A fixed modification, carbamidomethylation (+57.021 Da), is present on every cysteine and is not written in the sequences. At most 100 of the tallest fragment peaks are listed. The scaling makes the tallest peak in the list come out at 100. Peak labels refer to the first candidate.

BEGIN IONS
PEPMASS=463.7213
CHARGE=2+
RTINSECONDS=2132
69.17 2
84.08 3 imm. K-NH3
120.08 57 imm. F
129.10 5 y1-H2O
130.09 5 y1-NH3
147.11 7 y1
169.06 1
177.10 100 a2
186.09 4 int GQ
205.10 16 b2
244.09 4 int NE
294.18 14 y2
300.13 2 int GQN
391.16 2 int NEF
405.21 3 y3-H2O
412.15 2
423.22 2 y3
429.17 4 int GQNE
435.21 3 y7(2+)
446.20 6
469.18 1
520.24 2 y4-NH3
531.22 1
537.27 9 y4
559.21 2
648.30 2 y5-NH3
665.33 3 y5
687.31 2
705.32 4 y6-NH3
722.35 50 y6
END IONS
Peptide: GFGQNEFK
Confidence: high
Modifications: none
Explained intensity: 94%
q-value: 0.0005
Measured neutral mass: 925.428 Da
Residues whose order the peaks leave open: none

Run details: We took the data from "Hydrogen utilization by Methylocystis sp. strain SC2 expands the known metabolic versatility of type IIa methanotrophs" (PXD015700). The sample was sourced from Methylocystis hydrogenophila. Experimental condition: strain: SC2; material: cells. Protease: trypsin. Run on Q Exactive.